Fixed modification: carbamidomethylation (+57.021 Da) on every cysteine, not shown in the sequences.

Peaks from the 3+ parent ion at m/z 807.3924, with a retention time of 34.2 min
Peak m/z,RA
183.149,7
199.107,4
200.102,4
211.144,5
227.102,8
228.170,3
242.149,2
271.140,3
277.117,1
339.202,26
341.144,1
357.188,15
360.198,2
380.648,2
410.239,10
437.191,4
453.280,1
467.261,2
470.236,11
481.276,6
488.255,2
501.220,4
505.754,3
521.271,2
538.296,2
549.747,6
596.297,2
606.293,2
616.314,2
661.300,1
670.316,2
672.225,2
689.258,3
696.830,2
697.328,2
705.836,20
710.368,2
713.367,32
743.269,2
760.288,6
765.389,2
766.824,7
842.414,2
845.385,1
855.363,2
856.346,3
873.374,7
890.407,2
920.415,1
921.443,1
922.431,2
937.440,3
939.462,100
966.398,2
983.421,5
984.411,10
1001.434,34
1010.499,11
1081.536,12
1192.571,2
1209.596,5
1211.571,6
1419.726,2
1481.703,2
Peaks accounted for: 360.198 (y3 +GQR) | 488.255 (y4 +Q) | 616.314 (y6 +GA) | 713.367 (y7 +P) | 357.188 (y7(2+)) | 842.414 (y8 +E) | 939.462 (y9 +P) | 470.236 (y9(2+)) | 1010.499 (y10 +A) | 505.754 (y10(2+)) | 1081.536 (y11 +A) | 1209.596 (y12 +Q) | 1419.726 (y14 +PL) | 710.368 (y14(2+)) | 227.102 (b2 +PE) | 341.144 (b3 +N) | 689.258 (b7) | 760.288 (b8 +A) | 873.374 (b9 +L) | 1001.434 (b10 +Q) | 1211.571 (b12 +PL) | 1481.703 (b15 +QAA) | 921.443 (y9-H2O) | 922.431 (y9-NH3) | 1192.571 (y12-NH3) | 596.297 (y12-H2O(2+)) | 765.389 (y15-H2O(2+)) | 672.225 (b7-NH3) | 743.269 (b8-NH3) | 855.363 (b9-H2O) | 856.346 (b9-NH3) | 937.440 (b10-CH4SO) | 983.421 (b10-H2O) | 984.411 (b10-NH3) | 199.107 (a2) | 845.385 (a9) | 183.149 (internal-PL-CO) | 200.102 (internal-QA) | 211.144 (internal-PL) | 242.149 (internal-LQ) | 271.140 (internal-QAA) | 339.202 (internal-LQP) | 410.239 (internal-ALQP) | 467.261 (internal-QPLQ) | 481.276 (internal-PLQAA)
Peptide matches:
- PENGSGM[Oxidation]ALQPLQAAPEPGAQGQR (confidence 0.99)
Modifications: oxidation on M7 | Formula: C100H162N32O36S | Precursor mass error: +0.1 ppm | Explained intensity: 85% | Bonds covered: 15 of 23 | Measured neutral mass: 2419.155 Da | Order not fixed by the main ion series: P1-E2, G4-M7, P11-L12, G19-A20, G22-R24

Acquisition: Species: Homo sapiens. The spectra were recorded with HCD fragmentation.